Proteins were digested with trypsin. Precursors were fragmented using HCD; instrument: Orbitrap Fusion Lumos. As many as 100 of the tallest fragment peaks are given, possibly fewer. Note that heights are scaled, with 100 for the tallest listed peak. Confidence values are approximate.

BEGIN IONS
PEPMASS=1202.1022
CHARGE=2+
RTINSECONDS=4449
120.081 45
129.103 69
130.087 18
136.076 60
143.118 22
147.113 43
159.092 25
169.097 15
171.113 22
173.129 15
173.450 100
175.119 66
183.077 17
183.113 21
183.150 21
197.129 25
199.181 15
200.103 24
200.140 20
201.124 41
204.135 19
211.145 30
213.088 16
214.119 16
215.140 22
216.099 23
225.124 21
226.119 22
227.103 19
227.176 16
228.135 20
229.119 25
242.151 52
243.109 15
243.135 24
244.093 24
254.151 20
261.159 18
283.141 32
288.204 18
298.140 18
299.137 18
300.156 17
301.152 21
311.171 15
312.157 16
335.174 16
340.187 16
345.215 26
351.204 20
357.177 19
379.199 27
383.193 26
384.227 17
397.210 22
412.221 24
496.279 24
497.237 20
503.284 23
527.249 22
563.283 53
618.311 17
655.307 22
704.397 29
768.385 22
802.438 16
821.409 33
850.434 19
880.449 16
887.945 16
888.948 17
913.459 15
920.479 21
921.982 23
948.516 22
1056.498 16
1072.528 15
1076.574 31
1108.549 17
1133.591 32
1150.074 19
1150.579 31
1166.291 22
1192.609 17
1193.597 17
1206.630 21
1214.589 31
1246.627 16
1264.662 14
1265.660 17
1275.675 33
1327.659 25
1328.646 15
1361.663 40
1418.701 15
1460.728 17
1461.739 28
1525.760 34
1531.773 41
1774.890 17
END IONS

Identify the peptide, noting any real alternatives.
VNSLSQPTDWAAGQMISSEIIR
Conf.: very high

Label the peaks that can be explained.
y1 +R at 175.119; y2 +I at 288.204; y6 at 704.397; y8 +MI at 948.516; y9 +Q at 1076.574; y10 +G at 1133.591; y12 +AA at 1275.675; y13 +W at 1461.739; y16 +PTD at 1774.890; y16++ at 887.945; b2 +VN at 214.119; b3 +S at 301.152; b3-H2O at 283.141; b4-NH3 at 397.210; precursor-NH3++ at 1193.597; immonium W at 159.092

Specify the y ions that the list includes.
y1, y2, y6, y8, y9, y10, y12, y13 and y16.